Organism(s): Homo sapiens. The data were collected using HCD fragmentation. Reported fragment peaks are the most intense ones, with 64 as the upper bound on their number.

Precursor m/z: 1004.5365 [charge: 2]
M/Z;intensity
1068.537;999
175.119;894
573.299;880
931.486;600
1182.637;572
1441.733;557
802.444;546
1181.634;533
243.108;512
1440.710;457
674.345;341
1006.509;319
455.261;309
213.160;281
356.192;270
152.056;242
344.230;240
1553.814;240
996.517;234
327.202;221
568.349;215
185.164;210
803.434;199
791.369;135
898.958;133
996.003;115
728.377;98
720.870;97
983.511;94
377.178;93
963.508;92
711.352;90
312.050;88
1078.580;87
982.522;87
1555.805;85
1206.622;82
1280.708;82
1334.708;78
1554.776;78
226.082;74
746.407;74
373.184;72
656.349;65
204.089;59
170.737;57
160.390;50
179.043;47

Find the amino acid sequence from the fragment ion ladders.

At charge 2+, a precursor m/z of 1004.5365 gives a neutral mass of 2007.058 Da.

y series, read from the C-terminus, beginning at water plus a proton (19.018):
y1 175.119: +156.101 = R
y3 377.178: +202.059 = a mass that would fit A + M, or D + S
y5 573.299: +196.121 = a mass that would fit P + V
y6 674.345: +101.046 = T
y7 802.444: +128.099 = K
y8 931.486: +129.042 = E
y9 1068.537: +137.051 = H
y10 1181.634: +113.097 = L/I
y11 1280.708: +99.074 = V
y13 1553.814: +273.106 = a mass that would fit C(+57.02) + L/I, or S + W
Delta (MH+ - last y): 454.25 = a stretch that the mass alone does not identify

Reading the b ions from the N-terminus, with a proton (1.007) as the start:
b2 213.160: +212.153 = a mass that would fit L/I + V
b3 327.202: +114.042 = N
b4 455.261: +128.059 = Q
b5 568.349: +113.088 = L/I
b6 728.377: +160.028 = C(+57.02)
b(n) 1206.622: +478.245 = a stretch that the mass alone does not identify
b(n) 1334.708: +128.086 = K

Putting the steps together: [212.153]NQLC[Carbamidomethyl]VLHEKT[196.121][202.059]R. This is not a full sequence. I and L are not distinguished.

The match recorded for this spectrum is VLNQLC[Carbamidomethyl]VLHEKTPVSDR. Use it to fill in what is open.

VL weighs 212.152, for the gap of 212.153.
PV weighs 196.121, for the gap of 196.121.
SD weighs 202.059, for the gap of 202.059.
Total: 2007.057 Da calculated, 2007.058 Da from the precursor.

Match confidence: 99%
Fragment annotation: 175.119 y(1); 185.164 a(2); 213.160 b(2); 243.108 NQ internal; 327.202 b(3); 356.192 LNQ internal; 377.178 y(3); 455.261 b(4); 568.349 b(5); 573.299 y(5); 674.345 y(6); 711.352 b(6)-NH3; 720.870 y(12)^2; 728.377 b(6); 802.444 y(7); 931.486 y(8); 1068.537 y(9); 1181.634 y(10); 1182.637 y(10) M+1; 1206.622 b(10); 1280.708 y(11); 1334.708 b(11); 1440.710 y(12); 1553.814 y(13)